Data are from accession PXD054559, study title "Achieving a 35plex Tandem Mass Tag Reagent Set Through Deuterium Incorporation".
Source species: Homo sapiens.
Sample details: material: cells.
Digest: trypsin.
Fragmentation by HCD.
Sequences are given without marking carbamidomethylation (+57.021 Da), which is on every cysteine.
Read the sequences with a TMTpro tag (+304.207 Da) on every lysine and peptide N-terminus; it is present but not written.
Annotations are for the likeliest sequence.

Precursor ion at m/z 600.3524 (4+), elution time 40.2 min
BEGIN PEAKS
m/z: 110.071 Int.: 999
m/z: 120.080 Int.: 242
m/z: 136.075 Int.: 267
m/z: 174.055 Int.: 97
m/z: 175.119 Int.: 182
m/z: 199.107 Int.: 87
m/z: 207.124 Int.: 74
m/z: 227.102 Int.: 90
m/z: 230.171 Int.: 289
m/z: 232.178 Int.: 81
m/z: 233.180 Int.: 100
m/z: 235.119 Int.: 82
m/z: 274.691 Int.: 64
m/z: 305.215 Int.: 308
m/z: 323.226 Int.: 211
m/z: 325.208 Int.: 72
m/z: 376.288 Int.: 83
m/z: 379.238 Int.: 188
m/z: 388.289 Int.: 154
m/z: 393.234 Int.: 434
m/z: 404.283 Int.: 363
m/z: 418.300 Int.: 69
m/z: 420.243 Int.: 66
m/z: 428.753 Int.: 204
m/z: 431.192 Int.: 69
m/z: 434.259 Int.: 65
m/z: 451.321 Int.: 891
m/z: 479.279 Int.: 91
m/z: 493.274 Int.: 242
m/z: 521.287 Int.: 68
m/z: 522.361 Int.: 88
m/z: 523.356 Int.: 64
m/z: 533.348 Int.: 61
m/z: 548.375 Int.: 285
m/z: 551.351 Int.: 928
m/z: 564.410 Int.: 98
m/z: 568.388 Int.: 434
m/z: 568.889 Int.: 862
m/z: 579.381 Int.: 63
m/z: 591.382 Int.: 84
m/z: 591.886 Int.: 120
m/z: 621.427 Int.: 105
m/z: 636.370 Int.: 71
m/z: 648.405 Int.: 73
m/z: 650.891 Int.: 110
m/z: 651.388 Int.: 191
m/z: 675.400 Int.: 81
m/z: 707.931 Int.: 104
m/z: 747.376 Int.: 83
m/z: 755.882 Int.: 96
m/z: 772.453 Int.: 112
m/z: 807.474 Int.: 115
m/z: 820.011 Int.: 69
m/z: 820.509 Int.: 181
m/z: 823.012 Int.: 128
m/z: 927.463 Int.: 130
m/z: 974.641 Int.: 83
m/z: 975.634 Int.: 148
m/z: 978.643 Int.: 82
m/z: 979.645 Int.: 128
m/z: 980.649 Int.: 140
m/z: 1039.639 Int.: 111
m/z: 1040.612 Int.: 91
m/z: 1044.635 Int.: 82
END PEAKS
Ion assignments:
| m/z | ion |
|---|---|
| 110.071 | imm(H) |
| 551.351 | b2 |
| 451.321 | y1 |
| 393.234 | b4²⁺ |
| 404.283 | b1 |
| 305.215 | cleaved tag |
| 120.080 | imm(F) |
| 493.274 | b6²⁺ |
| 428.753 | b5²⁺ |
| 980.649 | y3-H2O |
| 807.474 | y9²⁺ |
| 650.891 | y6²⁺ |
| 376.288 | a1 |
| 235.119 | internal PH |
| 207.124 | internal PH-CO |
| 648.405 | b3 |
| 434.259 | y6³⁺ |
| 523.356 | a2 |
| 533.348 | b2-H2O |
Shortlist:
1) VFPHAEISQSDKK (very high)
Modified residues: only the fixed ones
Elemental formula: C90[13C]21H179N21[15N]6O30
Calculated mass: 2397.3838 Da
Precursor mass error: -1.4 ppm
Explained intensity: 46%
Backbone bonds with an ion: 8 of 12
Protein: ATPase family AAA domain-containing protein 2B (ATAD2B, Q9ULI0)
Position in protein: 697-709
Taxon: Homo sapiens
Precursor neutral mass: 2397.380 Da
Residues whose order the peaks leave open: S8-K12